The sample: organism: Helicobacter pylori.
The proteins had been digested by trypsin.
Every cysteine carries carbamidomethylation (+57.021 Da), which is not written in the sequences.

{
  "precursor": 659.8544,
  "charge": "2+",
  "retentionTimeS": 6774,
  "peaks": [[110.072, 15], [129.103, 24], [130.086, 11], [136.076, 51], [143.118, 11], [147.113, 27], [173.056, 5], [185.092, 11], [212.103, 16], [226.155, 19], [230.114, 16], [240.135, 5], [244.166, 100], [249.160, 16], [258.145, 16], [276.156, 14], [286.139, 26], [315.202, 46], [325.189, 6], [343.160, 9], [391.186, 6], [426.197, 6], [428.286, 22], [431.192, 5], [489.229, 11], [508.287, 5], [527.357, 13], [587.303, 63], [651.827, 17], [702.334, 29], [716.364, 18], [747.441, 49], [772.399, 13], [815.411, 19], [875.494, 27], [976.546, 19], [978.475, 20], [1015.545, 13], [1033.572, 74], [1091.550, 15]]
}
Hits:
1. DGIGTQGYVLAPK [very high]
Mods: none | Chemical formula: C59H95N15O19 | Monoisotopic mass: 1317.6929 Da | Precursor error: +1.0 ppm | Intensity explained: 63% | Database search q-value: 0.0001 | Measured neutral mass: 1317.694 Da
Fragment ions: 129.103 y1-H2O+, 130.086 y1-NH3+, 136.076 Y immonium, 147.113 y1+, 173.056 b2+, 226.155 y2-H2O+, 244.166 y2+, 258.145 a3+, 286.139 b3+, 315.202 y3+, 343.160 b4+, 426.197 b5-H2O+, 428.286 y4+, 508.287 y10-H2O++, 527.357 y5+, 747.441 y7+, 875.494 y8+, 976.546 y9+, 1015.545 y10-H2O+, 1033.572 y10+
Apparently also in the isolation window: QTLYIDPVDEK (2+, m/z 660.84): 230.114 b2+, 276.156 y2+, 587.303 y5+, 702.334 y6+, 815.411 y7+, 978.475 y8+